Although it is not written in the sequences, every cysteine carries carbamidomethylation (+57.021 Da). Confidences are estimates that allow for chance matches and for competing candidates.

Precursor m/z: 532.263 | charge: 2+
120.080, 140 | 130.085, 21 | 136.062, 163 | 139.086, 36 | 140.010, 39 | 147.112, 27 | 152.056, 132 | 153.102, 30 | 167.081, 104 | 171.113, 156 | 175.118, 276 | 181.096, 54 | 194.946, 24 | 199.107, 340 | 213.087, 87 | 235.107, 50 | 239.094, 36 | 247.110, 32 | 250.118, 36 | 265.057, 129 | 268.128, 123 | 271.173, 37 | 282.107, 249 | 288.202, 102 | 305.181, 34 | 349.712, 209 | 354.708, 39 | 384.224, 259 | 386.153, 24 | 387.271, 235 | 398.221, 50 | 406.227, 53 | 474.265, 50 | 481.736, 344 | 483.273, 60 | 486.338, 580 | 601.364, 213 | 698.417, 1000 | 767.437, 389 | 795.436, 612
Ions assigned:
a2 171.113
y1 175.118
b2-H2O 181.096
b2 199.107
int. PD 213.087
int. PS(ph) 265.057
b3-H3PO4 268.128
y2-NH3 271.173
y2 288.202
y6 2+ 349.712
y7-H3PO4 2+ 384.224
y3 387.271
y8 2+ 481.736
precursor-H3PO4 2+ 483.273
y4 486.338
y5 601.364
y6 698.417
y7-H3PO4 767.437
Candidate: TPS(ph)PDVVLR 0.99
PTMs: phosphorylation on S3 | Explained intensity: 70% | Bonds covered: 8 of 8 | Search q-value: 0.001 | From protein: LIM and calponin homology domains-containing protein 1 (LIMCH1, Q9UPQ0) | Location: 215-223 | Measured neutral mass: 1062.511 Da | Specificity: one end was not made by the enzyme | Residues the ladder does not order: none

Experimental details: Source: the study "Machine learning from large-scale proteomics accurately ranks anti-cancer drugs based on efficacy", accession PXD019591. Species: Homo sapiens. Recorded for this sample: material: cancer cell line. Protease for the digest: trypsin. Mass spectrometer: Q Exactive Plus.